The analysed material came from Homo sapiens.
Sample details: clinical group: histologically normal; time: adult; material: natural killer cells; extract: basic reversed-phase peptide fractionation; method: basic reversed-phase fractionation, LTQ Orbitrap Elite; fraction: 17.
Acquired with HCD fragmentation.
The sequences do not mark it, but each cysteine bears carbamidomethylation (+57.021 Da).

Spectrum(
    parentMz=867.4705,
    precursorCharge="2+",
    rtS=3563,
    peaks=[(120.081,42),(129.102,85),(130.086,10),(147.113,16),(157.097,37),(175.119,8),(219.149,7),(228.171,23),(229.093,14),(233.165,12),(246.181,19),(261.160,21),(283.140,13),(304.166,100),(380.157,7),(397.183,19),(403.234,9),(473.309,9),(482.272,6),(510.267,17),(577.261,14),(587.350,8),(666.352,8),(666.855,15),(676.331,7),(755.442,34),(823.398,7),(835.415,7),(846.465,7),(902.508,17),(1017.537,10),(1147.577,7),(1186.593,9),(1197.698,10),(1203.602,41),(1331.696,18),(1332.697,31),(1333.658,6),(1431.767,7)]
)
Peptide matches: {"[Carbamyl]-LFVKGEDFPANNIVK": "99%"}
Molecular formula: C80H124N20O23
Theoretical neutral mass: 1732.9148 Da
Bonds covered: 11 of 14
From protein: Translocon-associated protein subunit alpha (SSR1, P43307)
Protein's organism: Homo sapiens
Ions assigned:
- y1, 147.11
- y2, 246.18
- y4, 473.31
- y5, 587.35
- y7, 755.44
- y8, 902.51
- y9, 1017.54
- y11, 1203.60
- y12, 1331.70
- y12++, 666.35
- b1, 157.10
- b2, 304.17
- b3, 403.23
- b10, 1147.58
- y1-NH3, 130.09
- y2-H2O, 228.17
- a1, 129.10
- internal NN, 229.09
- internal PAN, 283.14
- internal PANN, 397.18
- internal PANNI, 510.27
- F immonium, 120.08